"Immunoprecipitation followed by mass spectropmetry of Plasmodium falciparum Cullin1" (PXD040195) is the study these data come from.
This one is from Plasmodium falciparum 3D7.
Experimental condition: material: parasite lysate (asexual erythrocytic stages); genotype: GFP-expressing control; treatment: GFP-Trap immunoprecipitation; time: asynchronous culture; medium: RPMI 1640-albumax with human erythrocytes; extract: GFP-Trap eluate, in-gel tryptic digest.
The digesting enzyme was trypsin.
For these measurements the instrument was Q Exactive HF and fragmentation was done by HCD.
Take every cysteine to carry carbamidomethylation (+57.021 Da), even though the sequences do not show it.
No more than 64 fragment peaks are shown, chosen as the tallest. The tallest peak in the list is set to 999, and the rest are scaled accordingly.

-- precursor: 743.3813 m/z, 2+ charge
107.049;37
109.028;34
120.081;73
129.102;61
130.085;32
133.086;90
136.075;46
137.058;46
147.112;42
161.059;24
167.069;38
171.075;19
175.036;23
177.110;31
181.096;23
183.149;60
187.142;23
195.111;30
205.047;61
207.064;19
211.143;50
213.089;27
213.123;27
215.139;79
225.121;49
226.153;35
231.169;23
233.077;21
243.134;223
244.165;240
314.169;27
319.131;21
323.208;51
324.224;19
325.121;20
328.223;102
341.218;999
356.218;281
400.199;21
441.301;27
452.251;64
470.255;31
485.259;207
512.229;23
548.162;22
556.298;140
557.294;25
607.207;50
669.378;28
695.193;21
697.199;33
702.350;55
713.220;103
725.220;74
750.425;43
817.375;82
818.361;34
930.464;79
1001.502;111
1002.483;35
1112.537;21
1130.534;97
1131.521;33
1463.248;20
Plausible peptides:
* (fo)-TLIEALDTMEPPK | 0.85
* anything else | 0.15
PTMs: formylation on the N-terminus
Chemical formula: C65H108N14O23S
Monoisotopic mass: 1484.7432 Da
Error: +3.2 ppm
From protein: Elongation factor 1-alpha (PF3D7_1357000, Q8I0P6)
Protein positions: 213-225
Precursor neutral mass: 1484.748 Da
Residues whose order the peaks leave open: T1-L2, T8-M9
Labelled peaks: 147.112: y1+, 244.165: y2+, 341.218: y3+, 470.255: y4+, 702.350: y6+, 817.375: y7+, 930.464: y8+, 1001.502: y9+, 1130.534: y10+, 243.134: b2+, 356.218: b3+, 485.259: b4+, 556.298: b5+, 669.378: b6+, 129.102: y1-H2O+, 130.085: y1-NH3+, 226.153: y2-H2O+, 323.208: y3-H2O+, 452.251: y4-H2O+, 1112.537: y10-H2O+, 225.121: b2-H2O+, 215.139: a2+, 328.223: a3+, 195.111: int PP, 314.169: int IEA